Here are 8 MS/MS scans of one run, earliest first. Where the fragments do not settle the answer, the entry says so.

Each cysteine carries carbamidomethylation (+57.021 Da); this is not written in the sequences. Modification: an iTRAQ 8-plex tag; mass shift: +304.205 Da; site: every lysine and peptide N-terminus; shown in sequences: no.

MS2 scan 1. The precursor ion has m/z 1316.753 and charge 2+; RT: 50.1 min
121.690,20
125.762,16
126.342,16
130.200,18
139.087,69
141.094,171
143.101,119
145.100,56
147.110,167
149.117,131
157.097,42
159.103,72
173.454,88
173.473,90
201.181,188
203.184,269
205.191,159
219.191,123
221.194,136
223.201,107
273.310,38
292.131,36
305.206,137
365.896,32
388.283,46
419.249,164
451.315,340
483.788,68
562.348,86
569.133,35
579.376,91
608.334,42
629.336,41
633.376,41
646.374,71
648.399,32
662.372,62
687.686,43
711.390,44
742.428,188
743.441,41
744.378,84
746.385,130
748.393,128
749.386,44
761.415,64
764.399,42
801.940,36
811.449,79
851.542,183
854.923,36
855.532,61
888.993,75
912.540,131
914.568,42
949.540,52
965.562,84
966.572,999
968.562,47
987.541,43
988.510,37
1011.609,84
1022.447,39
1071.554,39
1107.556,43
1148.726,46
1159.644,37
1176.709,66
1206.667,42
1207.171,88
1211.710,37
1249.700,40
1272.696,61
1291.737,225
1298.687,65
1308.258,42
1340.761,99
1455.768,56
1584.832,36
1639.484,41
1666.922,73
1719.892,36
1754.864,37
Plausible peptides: {"NKDP(ox)LNDTVVGLYQK": "low, 50%", "other": "low, 50%"}
Assignments: b(1)+ (419.249), y(1)+ (451.315), y(2)-NH3+ (562.348), y(2)+ (579.376), b(7)++ (711.390), y(3)+ (742.428), b(9)++ (811.449), b(2)+ (851.542), y(4)+ (855.532), y(5)+ (912.540), b(3)-NH3+ (949.540), b(3)+ (966.572), y(6)+ (1011.609), y(8)+ (1211.710), parent-NH3++ (1308.258), y(12)+ (1666.922)

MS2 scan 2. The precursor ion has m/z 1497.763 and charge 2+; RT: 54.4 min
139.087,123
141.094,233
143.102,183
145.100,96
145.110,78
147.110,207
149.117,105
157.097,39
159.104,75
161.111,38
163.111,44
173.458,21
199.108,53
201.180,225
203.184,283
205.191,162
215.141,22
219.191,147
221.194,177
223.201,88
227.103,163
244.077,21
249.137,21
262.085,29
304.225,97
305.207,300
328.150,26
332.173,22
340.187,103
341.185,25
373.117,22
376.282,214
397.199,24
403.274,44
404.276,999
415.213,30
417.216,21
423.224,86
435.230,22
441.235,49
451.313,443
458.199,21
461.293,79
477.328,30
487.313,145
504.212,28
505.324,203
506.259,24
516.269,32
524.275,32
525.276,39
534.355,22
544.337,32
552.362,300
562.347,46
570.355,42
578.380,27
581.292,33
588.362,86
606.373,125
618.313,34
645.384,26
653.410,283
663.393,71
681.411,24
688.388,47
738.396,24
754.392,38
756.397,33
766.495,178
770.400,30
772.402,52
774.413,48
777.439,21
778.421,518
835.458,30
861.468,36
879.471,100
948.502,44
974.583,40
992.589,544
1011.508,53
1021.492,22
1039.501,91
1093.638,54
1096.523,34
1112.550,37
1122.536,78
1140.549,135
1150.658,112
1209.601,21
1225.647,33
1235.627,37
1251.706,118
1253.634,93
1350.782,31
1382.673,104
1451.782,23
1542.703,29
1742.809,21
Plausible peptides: {"VTTGDTCTLECTVTGTPELTTK at M+1": "high, 99%"}
Assignments: internal-TP (199.108), internal-PE (227.103), internal-TC (262.085), internal-TPE (328.150), internal-PEL (340.187), a(1)+ (376.282), b(1)+ (404.276), internal-TPEL (441.235), y(1)+ (451.313), a(2)+ (477.328), b(2)-H2O+ (487.313), internal-CTLE (504.212), b(2)+ (505.324), y(2)-H2O+ (534.355), y(2)+ (552.362), a(3)+ (578.380), b(3)-H2O+ (588.362), b(3)+ (606.373), b(4)-H2O+ (645.384), y(3)+ (653.410), b(4)+ (663.393), y(4)+ (766.495), b(5)+ (778.421), b(6)-H2O+ (861.468), b(6)+ (879.471), y(6)-H2O+ (974.583), y(6)+ (992.589), a(7)+ (1011.508), b(7)-H2O+ (1021.492), b(7)+ (1039.501), y(7)+ (1093.638), a(8)+ (1112.550), b(8)-H2O+ (1122.536), b(8)+ (1140.549), y(8)+ (1150.658), b(9)-H2O+ (1235.627), y(9)+ (1251.706), b(9)+ (1253.634), y(10)+ (1350.782), b(10)+ (1382.673), b(11)+ (1542.703), b(13)+ (1742.809)

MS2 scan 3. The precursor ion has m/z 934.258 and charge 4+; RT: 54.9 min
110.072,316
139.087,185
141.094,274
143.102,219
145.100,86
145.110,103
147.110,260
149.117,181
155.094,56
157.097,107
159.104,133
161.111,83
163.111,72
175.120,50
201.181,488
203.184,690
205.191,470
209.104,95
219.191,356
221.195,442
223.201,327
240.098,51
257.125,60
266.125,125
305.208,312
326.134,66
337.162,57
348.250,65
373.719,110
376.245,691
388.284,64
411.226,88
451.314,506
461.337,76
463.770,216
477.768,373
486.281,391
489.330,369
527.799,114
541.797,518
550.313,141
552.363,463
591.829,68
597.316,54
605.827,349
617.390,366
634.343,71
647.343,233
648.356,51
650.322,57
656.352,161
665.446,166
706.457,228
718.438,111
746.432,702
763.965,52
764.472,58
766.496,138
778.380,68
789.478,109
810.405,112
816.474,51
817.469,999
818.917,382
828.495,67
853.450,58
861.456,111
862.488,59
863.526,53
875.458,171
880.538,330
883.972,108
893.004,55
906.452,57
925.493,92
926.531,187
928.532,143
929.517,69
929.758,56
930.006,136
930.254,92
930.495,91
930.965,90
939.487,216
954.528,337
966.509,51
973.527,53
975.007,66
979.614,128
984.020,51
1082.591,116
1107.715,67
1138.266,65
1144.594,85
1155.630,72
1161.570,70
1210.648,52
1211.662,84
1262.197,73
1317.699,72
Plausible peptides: {"ALQEAHQQTLDDLQ(-nh3)AEEDKVNTLTK": "medium, 70%", "other": "very low, 30%"}
Assignments: immonium H (110.072), internal-AH (209.104), internal-QQ (257.125), internal-HQ (266.125), internal-AHQ (337.162), a(1)+ (348.250), b(1)+ (376.245), y(1)+ (451.314), a(2)+ (461.337), b(6)++ (477.768), b(2)+ (489.330), b(7)++ (541.797), y(2)+ (552.363), b(8)-NH3++ (597.316), b(8)++ (605.827), b(3)+ (617.390), b(9)-H2O++ (647.343), b(9)++ (656.352), y(3)+ (665.446), y(7)++ (706.457), a(4)+ (718.438), b(4)+ (746.432), y(8)++ (763.965), y(8)++ 13C (764.472), y(4)+ (766.496), a(5)+ (789.478), b(5)+ (817.469), b(12)-H2O++ (818.917), y(9)++ (828.495), y(5)-NH3+ (863.526), b(13)-H2O++ (875.458), y(5)+ (880.538), y(10)++ (893.004), a(6)+ (926.531), y(11)++ (928.532), parent-H2O++++ (929.758), parent-NH3++++ (930.006), parent-NH3++++ 13C (930.254), b(14)-H2O++ (930.965), b(6)+ (954.528), y(6)+ (979.614), b(7)+ (1082.591), y(15)++ (1155.630), b(8)+ (1210.648), y(18)-H2O++ (1317.699)

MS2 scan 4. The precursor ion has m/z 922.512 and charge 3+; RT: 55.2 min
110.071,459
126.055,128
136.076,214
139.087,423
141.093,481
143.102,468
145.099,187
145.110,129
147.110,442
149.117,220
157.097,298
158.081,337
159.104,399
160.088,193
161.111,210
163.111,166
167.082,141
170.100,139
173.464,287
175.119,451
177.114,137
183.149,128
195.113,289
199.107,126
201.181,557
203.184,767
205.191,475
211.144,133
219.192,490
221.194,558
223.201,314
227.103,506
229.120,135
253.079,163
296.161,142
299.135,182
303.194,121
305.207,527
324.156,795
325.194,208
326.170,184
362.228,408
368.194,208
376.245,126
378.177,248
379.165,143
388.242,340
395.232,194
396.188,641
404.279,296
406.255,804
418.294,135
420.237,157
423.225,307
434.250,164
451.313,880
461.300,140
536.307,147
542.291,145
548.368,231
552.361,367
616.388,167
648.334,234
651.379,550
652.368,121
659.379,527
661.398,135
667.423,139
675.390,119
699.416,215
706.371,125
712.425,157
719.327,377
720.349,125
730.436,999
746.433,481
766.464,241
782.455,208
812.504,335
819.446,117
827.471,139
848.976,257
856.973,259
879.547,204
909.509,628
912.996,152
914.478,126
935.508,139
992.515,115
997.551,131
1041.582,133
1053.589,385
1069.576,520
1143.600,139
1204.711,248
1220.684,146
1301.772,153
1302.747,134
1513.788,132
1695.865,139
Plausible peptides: {"TPLNP(ox)PEPPSNPPEVLDVTK": "very low, 20%", "TPLNPP(ox)EPPSNPPEVLDVTK": "very low, 20%", "TPLNPPEP(ox)PSNPPEVLDVTK": "very low, 10%", "TPLNPPEPP(ox)SNPPEVLDVTK": "very low, 10%", "other": "low, 40%"}
Assignments, assuming the first: b(1)+ (406.255), y(1)+ (451.313), y(2)+ (552.361), b(3)+ (616.388), y(9)++ (651.379), b(4)-H2O+ (712.425), b(4)+ (730.436), y(4)+ (766.464), y(13)++ (848.976), y(5)+ (879.547), a(7)+ (1041.582), b(7)+ (1069.576), y(8)+ (1204.711), y(9)+ (1301.772)

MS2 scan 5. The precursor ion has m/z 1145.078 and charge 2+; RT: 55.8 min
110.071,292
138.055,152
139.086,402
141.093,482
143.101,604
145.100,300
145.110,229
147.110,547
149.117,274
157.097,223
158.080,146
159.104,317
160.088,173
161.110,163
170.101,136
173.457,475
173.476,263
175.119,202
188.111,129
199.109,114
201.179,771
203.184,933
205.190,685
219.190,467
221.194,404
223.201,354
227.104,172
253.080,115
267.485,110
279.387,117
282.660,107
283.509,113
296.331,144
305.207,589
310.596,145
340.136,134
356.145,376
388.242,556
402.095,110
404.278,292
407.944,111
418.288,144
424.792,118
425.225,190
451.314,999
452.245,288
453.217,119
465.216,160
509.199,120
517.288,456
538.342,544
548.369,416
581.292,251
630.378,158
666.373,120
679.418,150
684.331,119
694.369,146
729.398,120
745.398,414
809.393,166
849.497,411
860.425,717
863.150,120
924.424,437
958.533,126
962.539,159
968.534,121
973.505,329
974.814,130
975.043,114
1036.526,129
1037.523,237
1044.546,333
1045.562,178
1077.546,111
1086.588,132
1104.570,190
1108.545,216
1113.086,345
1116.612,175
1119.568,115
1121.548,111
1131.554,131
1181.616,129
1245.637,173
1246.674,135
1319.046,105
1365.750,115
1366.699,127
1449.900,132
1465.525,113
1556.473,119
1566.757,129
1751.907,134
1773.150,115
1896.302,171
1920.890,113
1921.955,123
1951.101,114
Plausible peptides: {"M(ox)EIDDLASNME(-h2o)TVSK": "medium, 65%", "M(ox)EIDDLASNMET(-h2o)VSK": "very low, 20%", "other": "very low, 15%"}
Assignments, assuming the first: y(1)+ (451.314), b(1)+ (452.245), b(2)-CH4SO+ (517.288), y(2)+ (538.342), b(2)+ (581.292), b(3)-CH4SO+ (630.378), a(3)+ (666.373), b(3)+ (694.369), b(4)-CH4SO+ (745.398), b(4)+ (809.393), y(5)+ (849.497), b(5)-CH4SO+ (860.425), b(5)+ (924.424), y(6)-H2O+ (962.539), b(6)-CH4SO+ (973.505), b(6)+ (1037.523), b(7)-CH4SO+ (1044.546), y(7)-NH3+ (1077.546), b(7)+ (1108.545), y(8)+ (1181.616), y(10)+ (1365.750)

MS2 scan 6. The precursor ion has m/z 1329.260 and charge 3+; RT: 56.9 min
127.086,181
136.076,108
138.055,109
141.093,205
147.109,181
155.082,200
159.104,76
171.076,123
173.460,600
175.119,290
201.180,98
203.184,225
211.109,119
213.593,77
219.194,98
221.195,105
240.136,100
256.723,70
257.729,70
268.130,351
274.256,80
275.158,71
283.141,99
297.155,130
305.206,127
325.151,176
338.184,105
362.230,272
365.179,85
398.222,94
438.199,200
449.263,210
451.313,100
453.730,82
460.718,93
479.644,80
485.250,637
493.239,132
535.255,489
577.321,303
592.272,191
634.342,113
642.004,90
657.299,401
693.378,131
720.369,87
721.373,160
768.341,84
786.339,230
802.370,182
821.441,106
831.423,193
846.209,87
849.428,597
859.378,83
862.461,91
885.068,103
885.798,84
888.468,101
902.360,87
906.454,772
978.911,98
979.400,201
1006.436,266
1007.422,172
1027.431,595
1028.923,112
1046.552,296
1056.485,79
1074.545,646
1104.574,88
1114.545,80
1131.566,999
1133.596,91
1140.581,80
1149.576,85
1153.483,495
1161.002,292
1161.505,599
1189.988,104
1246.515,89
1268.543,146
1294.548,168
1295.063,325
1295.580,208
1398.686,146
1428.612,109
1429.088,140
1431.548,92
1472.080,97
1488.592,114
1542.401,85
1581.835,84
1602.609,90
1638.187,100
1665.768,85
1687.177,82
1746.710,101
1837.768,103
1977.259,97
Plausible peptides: {"GSQGSQGPAGPP(ox)GP(ox)PGP(ox)PGPP(ox)GPSGGGYDFGYEGDFYR": "very low, 20%", "GSQGSQGPAGP(ox)PGP(ox)PGPP(ox)GPP(ox)GPSGGGYDFGYEGDFYR": "very low, 20%", "GSQGSQGPAGP(ox)PGPP(ox)GP(ox)PGPP(ox)GPSGGGYDFGYEGDFYR": "very low, 15%", "GSQGSQGPAGP(ox)PGP(ox)P(ox)GPPGPP(ox)GPSGGGYDFGYEGDFYR": "very low, 10%", "other": "very low, 35%"}
Assignments, assuming the first: internal-GP-CO (127.086), immonium Y (136.076), internal-GP (155.082), internal-P(ox)G (171.076), y(1)+ (175.119), internal-PP(ox) (211.109), internal-GPP(ox) (268.130), internal-QGP (283.141), internal-GPP(ox)G (325.151), y(2)+ (338.184), b(1)+ (362.230), internal-PGP(ox)P (365.179), internal-P(ox)GP(ox)PG (438.199), b(2)+ (449.263), y(3)+ (485.250), internal-PAGPP(ox)G (493.239), b(3)+ (577.321), b(4)+ (634.342), y(5)+ (657.299), a(5)+ (693.378), b(5)+ (721.373), y(6)-H2O+ (768.341), y(6)+ (786.339), a(6)+ (821.441), b(6)-H2O+ (831.423), b(6)+ (849.428), b(7)+ (906.454), y(18)++ (978.911), y(8)+ (1006.436), y(19)++ (1027.431), a(9)+ (1046.552), b(9)+ (1074.545), b(10)-NH3+ (1114.545), b(10)+ (1131.566), y(9)+ (1153.483), y(22)++ (1161.002), y(22)++ 13C (1161.505), y(10)+ (1268.543), y(25)++ (1294.548), b(13)+ (1398.686), y(12)+ (1488.592)

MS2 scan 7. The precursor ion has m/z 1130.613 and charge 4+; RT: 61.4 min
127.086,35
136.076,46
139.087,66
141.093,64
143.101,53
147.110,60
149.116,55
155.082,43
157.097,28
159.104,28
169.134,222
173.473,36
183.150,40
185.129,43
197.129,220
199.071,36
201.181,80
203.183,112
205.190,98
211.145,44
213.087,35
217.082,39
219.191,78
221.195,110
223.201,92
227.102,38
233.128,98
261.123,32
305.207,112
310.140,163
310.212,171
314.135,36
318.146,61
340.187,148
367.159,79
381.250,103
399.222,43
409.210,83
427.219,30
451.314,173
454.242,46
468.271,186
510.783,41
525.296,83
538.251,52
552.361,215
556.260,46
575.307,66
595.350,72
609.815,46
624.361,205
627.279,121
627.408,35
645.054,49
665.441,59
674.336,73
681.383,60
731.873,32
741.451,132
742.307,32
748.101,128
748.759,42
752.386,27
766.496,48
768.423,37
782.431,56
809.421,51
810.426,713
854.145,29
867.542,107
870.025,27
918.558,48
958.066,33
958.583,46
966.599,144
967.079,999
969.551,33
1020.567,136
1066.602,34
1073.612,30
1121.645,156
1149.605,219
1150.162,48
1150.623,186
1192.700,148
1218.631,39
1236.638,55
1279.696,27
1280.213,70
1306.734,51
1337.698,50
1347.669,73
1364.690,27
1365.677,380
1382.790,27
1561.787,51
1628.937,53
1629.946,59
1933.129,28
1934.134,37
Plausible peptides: {"YGVGEPLESEPVLAVDPYGPPDPPKNPEVTTITK at M+1": "high, 99%"}
Assignments: internal-GP-CO (127.086), immonium Y (136.076), internal-GP (155.082), internal-GV (157.097), internal-PV-CO (169.134), internal-PL-CO (183.150), internal-LA (185.129), internal-PV (197.129), internal-ES-H2O (199.071), internal-PL (211.145), internal-DP (213.087), internal-ES (217.082), internal-EP (227.102), internal-PY-CO (233.128), internal-PY (261.123), internal-PPD (310.140), internal-PVL (310.212), internal-SEP (314.135), internal-PYG (318.146), internal-EPL (340.187), internal-GPPD (367.159), internal-PVLA (381.250), internal-LAVD (399.222), internal-PLES (427.219), y(1)+ (451.314), b(1)+ (468.271), b(2)+ (525.296), y(2)+ (552.361), internal-PLESE (556.260), b(3)+ (624.361), internal-PPK (627.408), y(12)+++ (645.054), y(3)+ (665.441), b(4)+ (681.383), internal-PPKN (741.451), y(15)+++ (748.101), y(4)+ (766.496), a(5)+ (782.431), b(5)+ (810.426), y(5)+ (867.542), y(10)++ (870.025), y(11)++ (918.558), y(12)-H2O++ (958.066), y(6)+ (966.599), y(12)++ (967.079), b(7)+ (1020.567), y(15)++ (1121.645), b(8)+ (1149.605), y(16)++ (1150.162), y(8)+ (1192.700), b(9)-H2O+ (1218.631), b(9)+ (1236.638), y(18)++ (1280.213), y(9)+ (1306.734), b(10)-H2O+ (1347.669), b(10)+ (1365.677), b(12)+ (1561.787), y(12)+ (1933.129), y(12)+ 13C (1934.134)

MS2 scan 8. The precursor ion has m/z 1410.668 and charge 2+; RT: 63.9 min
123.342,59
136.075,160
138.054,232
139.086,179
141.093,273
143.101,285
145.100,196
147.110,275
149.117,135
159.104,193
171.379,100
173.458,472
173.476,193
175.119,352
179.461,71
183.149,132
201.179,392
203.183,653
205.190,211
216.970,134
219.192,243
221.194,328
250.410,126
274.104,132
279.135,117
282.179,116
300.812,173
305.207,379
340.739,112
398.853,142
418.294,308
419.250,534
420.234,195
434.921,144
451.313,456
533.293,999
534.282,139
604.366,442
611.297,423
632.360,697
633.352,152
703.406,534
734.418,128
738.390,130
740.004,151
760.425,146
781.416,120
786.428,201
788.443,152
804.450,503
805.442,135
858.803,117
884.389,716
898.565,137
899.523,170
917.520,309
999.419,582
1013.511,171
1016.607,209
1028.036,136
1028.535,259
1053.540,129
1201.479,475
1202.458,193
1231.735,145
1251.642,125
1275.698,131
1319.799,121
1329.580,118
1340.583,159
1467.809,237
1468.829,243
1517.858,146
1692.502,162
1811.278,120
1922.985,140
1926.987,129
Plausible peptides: {"NNVATLVFNQVDSN(deam)DSGEYICR": "fairly high, 90%"}
Assignments: immonium Y (136.075), y(1)+ (175.119), internal-SGE (274.104), b(1)+ (419.250), b(2)+ (533.293), a(3)+ (604.366), y(4)+ (611.297), b(3)+ (632.360), b(4)+ (703.406), b(5)-H2O+ (786.428), b(5)+ (804.450), y(7)+ (884.389), b(6)-H2O+ (899.523), b(6)+ (917.520), y(8)+ (999.419), b(7)+ (1016.607), y(10)+ (1201.479)

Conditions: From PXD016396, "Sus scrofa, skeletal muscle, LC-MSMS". organism=Sus scrofa domesticus. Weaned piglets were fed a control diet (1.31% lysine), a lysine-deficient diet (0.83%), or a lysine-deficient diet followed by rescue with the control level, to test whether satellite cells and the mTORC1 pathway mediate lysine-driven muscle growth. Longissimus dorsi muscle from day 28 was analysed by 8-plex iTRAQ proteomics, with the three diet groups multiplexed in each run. Experimental condition: run type: fraction series; strain: Duroc x Landrace x Large White crossbred; material: longissimus dorsi skeletal muscle; multiplexed diets: control (1.31% lysine), lysine deficiency (0.83% lysine), lysine rescue, pooled reference; fraction: 12. Proteolytic enzyme: trypsin. Which instrument and fragmentation? Orbitrap Fusion and HCD.